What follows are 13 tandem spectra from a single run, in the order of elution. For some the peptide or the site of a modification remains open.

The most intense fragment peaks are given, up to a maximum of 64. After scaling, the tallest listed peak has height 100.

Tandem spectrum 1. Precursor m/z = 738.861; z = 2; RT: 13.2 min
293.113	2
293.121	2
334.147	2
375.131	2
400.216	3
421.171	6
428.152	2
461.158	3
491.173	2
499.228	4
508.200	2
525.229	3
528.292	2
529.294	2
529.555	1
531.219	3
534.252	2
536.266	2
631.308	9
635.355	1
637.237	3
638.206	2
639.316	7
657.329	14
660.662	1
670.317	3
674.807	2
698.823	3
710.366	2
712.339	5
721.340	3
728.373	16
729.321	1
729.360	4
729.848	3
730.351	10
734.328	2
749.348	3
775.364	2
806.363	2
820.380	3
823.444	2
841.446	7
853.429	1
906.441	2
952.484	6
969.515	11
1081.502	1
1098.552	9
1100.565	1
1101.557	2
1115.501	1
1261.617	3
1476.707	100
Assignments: y4 528.292; y5 +E 657.329; y6 +A 728.373; y7 +L 841.446; y8 +Q 969.515; y9 +E 1098.552; y10 +Y 1261.617; y10^2 631.308; b4 508.200; b6 +QL 749.348; b7 +A 820.380; y5-H2O 639.316; y6-H2O 710.366; y7-H2O 823.444; y8-NH3 952.484; b4-NH3 491.173; p-H2O^2 729.848; p-NH3^2 730.351; p 1476.707; internal QYE 421.171; internal YEQL 534.252
Candidate sequences:
1. SQYEQLAEQN(-17.03)RK | 0.50
2. SQYEQLAEQ(-17.03)NRK | 0.20
The fragments leave the site open.
Neutral mass: 1475.707 Da

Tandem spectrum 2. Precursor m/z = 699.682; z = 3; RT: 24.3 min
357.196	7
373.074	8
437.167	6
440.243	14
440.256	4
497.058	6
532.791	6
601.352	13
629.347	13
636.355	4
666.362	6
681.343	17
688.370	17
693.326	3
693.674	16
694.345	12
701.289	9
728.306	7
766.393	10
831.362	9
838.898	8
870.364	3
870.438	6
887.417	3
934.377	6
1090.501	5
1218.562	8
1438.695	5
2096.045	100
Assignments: y7 688.370; y11 1090.501; y12 +Q 1218.562; b5 629.347; b9^2 532.791; a5 601.352
Candidate sequences:
1. MREIVHIQGGQC(+57.02)GN(+0.98)QIGAK | 0.55
2. MREIVHIQGGQC(+57.02)GNQ(+0.98)IGAK | 0.25
The fragments leave the site open.
Organism: Chlamydomonas reinhardtii
Neutral mass: 2096.024 Da

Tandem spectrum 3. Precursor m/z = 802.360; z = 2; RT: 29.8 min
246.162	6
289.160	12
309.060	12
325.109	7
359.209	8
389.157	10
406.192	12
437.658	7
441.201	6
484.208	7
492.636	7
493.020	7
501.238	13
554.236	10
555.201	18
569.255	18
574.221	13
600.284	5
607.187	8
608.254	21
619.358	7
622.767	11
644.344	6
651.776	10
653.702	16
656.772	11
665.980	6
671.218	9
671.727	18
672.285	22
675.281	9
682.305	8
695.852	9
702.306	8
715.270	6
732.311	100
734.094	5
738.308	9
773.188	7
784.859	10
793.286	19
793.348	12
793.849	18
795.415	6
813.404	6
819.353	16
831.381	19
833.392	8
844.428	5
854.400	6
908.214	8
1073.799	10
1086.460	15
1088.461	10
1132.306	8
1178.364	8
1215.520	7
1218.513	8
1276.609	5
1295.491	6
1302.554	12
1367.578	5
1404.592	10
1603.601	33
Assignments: y2 +AR 246.162; y3 +C(+57.02) 406.192; y4 +Y 569.255; y5 +Y 732.311; y6 +V 831.381; y9 +D(-18.01)SA 1086.460; y10 +E 1215.520; y10^2 608.254; y11 +S 1302.554; y11^2 651.776; b7 702.306; y3-NH3 389.157; b9-H2O 854.400; p-H2O^2 793.348; p-NH3^2 793.849
Candidate sequences:
1. SLTSED(-18.01)SAVYYC(+57.02)AR | 0.55
2. SLTSEDS(-18.01)AVYYC(+57.02)AR | 0.30
The fragments leave the site open.
Neutral mass: 1602.705 Da

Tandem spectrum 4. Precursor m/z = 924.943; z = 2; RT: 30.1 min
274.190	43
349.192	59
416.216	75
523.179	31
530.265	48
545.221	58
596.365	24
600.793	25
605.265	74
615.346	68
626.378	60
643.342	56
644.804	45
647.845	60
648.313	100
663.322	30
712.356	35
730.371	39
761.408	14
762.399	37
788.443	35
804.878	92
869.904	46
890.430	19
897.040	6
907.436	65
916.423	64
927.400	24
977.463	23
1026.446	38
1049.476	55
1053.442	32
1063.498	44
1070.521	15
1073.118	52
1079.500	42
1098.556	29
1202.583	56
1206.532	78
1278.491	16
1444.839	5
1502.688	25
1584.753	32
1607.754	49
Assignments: y2 +VR 274.190; y5 +N(+0.98)QM 648.313; y6 +I 761.408; y10 1206.532; y15 1607.754; b4 416.216; b6 +GG 530.265; b7 +L 643.342; b8 +S 730.371; y14-H2O 1502.688; b8-H2O 712.356; a7 615.346; p-NH3^2 916.423
Candidate sequences:
1. IQSSGGLSDDQIN(+0.98)QMVR | 0.60
2. IQSSGGLSDDQINQ(+0.98)MVR | 0.30
The fragments leave the site open.
Organism: Chlamydomonas reinhardtii
Neutral mass: 1847.871 Da

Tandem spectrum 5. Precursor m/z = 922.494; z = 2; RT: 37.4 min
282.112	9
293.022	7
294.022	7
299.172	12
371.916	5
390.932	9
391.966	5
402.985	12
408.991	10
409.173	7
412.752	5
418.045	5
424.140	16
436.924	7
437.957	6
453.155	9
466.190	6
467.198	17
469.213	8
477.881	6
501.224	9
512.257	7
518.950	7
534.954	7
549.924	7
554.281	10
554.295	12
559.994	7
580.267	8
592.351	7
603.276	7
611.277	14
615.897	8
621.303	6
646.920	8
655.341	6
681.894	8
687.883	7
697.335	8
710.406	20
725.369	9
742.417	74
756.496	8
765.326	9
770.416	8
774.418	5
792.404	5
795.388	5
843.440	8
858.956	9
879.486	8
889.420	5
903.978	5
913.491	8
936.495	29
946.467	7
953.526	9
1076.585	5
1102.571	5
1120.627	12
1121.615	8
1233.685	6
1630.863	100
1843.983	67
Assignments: y8 742.417; y9 +H 879.486; y10 +G 936.495; y12 +AL 1120.627; y13 +I 1233.685; y18 1630.863; b7 611.277; b9 +IA 795.388; b12 +LGH 1102.571; b4-NH3 409.173; b5-NH3 466.190; p-H2O^2 913.491; p 1843.983; internal GGAI 299.172
Candidate sequences:
1. VNPN(+0.98)GGAIALGHPLGATGAR | 0.70
Neutral mass: 1842.973 Da

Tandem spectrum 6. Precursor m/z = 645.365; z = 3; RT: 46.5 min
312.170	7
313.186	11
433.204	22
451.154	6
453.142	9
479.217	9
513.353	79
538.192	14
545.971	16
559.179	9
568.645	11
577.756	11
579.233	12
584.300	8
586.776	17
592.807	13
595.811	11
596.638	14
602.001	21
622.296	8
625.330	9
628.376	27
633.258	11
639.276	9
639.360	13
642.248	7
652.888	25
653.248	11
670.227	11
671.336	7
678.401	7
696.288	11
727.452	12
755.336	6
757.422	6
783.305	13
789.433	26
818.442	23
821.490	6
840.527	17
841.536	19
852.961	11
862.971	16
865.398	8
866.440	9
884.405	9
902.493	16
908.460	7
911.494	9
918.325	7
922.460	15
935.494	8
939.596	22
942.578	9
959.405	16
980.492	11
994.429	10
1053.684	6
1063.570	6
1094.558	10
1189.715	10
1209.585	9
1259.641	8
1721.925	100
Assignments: y4 513.353; y5 +D 628.376; y6 +V 727.452; y7 +L 840.527; y8 +V 939.596; y11^2 +N(+0.98)HI 652.888; y14^2 +GTD 789.433; y16 +SG 1721.925; b11 1094.558; y16-NH3^2 852.961; y17-NH3^2 902.493; b12-NH3^2 595.811; p-H2O^3 639.360
Candidate sequences:
1. LVSGGTDN(+0.98)HIVLVDLRPK | 0.80
Neutral mass: 1933.073 Da

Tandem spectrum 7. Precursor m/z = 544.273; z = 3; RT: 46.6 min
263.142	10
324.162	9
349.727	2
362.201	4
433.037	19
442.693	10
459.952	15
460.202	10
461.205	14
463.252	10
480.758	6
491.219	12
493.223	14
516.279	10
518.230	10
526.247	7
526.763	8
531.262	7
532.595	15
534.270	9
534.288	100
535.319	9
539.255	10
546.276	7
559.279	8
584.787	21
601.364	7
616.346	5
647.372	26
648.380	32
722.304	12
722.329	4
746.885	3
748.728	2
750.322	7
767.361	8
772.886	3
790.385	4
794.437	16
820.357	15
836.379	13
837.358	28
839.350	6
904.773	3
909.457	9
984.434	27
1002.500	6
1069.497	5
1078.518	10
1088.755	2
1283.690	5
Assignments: y4 362.201; y5 +T 463.252; y6 +A 534.288; y7 +L 647.372; y8 +F 794.437; y9 +D 909.457; b4 460.202; b5 +V 559.279; b6 +Y 722.329; b7 +D 837.358; b8 +F 984.434; b10^2 +LA 584.787; y6-H2O 516.279
Candidate sequences:
1. SN(+0.98)KEVYDFLATAGSK | 0.95
Elemental formula: C72H111N17O26
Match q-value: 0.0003
Organism: Chlamydomonas reinhardtii
Neutral mass: 1629.797 Da

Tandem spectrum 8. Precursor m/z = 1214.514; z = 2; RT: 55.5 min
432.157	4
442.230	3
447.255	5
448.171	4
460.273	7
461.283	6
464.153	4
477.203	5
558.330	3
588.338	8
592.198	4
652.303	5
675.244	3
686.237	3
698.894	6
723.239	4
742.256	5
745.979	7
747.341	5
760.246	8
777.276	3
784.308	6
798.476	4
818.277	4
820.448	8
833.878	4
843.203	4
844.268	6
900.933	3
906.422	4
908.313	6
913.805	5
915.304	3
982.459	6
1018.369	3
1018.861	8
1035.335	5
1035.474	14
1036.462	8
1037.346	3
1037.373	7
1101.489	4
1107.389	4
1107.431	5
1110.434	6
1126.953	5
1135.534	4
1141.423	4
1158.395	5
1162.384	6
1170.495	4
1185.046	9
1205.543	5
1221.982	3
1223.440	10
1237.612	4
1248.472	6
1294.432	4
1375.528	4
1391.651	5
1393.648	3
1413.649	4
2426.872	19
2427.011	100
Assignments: y4 460.273; y5 +Q 588.338; y9 1035.474; y13 1391.651; b4 432.157; b7 +SEE 777.276; b8 +M 908.313; b10 +QA 1107.389; y12-NH3^2 652.303; b7-NH3 760.246; b9-H2O 1018.369; b13-NH3 1375.528; p 2427.011
Candidate sequences:
1. NADMSEEMQADAVDC(+57.02)ATQALEK at M+1 | 0.85
2. NADMSEEMQ(+0.98)ADAVDC(+57.02)ATQALEK | 0.05
A deamidated peptide is hard to tell from a heavier isotope of the unmodified one.
Elemental formula: C95H155N27O41S3
Organism: Chlamydomonas reinhardtii
Neutral mass: 2427.013 Da (M+1 peak)

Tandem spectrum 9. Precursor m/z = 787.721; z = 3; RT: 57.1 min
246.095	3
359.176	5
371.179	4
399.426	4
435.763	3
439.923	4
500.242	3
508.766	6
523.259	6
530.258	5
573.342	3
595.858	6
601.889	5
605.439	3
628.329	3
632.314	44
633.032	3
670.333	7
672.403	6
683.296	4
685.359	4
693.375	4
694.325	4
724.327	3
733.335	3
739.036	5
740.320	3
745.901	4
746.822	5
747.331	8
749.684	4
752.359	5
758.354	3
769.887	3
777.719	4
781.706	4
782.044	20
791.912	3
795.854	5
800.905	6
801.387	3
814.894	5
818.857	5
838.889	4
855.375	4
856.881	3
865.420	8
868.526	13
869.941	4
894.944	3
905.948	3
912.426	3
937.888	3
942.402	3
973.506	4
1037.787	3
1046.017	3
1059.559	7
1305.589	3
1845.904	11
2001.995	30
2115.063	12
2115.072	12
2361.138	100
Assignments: y5 573.342; y6 +V 672.403; y8 +PV 868.526; y16^2 894.944; y17 +G 1845.904; y19 +GV 2001.995; y20 +L 2115.072; b13^2 683.296; b14^2 +Q 747.331; b15^2 +P 795.854; p-H2O^3 781.706; p-NH3^3 782.044; p 2361.138
Candidate sequences:
1. MN(+0.98)LGVGAYRDDN(+0.98)GQPVVLDAVR | 0.50
2. MNLGVGAYRDDNGQ(+0.98)PVVLDAVR at M+1 | 0.10
Neutral mass: 2360.141 Da

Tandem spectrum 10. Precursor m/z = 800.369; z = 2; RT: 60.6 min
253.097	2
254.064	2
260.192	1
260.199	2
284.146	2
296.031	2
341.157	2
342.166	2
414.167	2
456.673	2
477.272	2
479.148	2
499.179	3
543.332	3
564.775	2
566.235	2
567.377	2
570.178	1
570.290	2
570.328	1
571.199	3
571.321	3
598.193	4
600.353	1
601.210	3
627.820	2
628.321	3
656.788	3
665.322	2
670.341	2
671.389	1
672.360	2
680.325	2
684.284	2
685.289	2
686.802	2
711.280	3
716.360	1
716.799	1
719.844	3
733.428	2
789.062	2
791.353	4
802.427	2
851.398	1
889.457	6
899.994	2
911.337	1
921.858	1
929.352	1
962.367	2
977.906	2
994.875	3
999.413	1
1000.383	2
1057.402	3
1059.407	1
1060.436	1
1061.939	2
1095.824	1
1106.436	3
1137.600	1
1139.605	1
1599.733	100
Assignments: y2 +LK 260.199; y4 +PW 543.332; y5 +G 600.353; y6 +A 671.389; y7 +M 802.427; y8 +S 889.457; y10 +HI 1139.605; y11^2 +D 627.820; b5 598.193; b6 +I 711.280; b8 +SM 929.352; b9 +A 1000.383; b10 +G 1057.402; b8-H2O 911.337; p-H2O^2 791.353; p 1599.733; y11^2 iso1 628.321
Candidate sequences:
1. C(+39.99)TTDHISMAGPWLK | 0.70
Neutral mass: 1598.723 Da

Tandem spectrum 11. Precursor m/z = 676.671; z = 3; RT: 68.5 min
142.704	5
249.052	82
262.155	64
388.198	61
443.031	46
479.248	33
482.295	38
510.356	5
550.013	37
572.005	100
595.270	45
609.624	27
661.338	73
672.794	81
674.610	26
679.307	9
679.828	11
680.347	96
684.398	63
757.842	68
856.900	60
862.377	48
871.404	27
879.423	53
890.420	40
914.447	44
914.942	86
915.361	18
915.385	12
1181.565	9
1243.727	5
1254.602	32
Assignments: none
Candidate sequences: no confident match
Neutral mass: 2026.991 Da

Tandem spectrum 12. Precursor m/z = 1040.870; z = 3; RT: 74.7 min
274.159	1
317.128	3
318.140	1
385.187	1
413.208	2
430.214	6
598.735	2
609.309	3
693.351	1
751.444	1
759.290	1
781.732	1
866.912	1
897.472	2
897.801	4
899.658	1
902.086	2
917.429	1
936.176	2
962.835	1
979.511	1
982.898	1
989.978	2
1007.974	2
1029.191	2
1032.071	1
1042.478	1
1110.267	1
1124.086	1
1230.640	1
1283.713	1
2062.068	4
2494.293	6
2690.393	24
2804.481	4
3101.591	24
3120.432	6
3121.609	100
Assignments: y23 2494.293; y25 +PV 2690.393; b3 +QGM 317.128; b4 +L 430.214; b6-NH3 609.309
Candidate sequences:
1. QGMLPVTFANPADYDKIDPTDTISIVGLK at M+1 | 0.35
Neutral mass: 3119.588 Da (M+1 peak)

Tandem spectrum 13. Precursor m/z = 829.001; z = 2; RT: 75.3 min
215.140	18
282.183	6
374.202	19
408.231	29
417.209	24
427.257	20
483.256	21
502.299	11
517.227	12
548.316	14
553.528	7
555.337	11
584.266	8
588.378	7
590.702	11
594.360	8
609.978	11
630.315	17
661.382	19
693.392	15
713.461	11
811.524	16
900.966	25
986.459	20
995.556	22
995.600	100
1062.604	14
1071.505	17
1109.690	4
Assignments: y9 995.600; b2 +TL 215.140; b5 +GYL 548.316; b6 +L 661.382; b4-H2O 417.209; internal LPA 282.183
Candidate sequences:
1. TLGYLLPALVQIQAR at M+1 | 0.60
Neutral mass: 1655.987 Da (M+1 peak)

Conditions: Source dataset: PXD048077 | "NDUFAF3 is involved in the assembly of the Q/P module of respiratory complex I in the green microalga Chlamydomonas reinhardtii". The sample was prepared from Chlamydomonas reinhardtii. Sample details: material: purified mitochondria; extract: immunoprecipitation eluate. Digestion protease: trypsin. Instrument of acquisition: Q Exactive.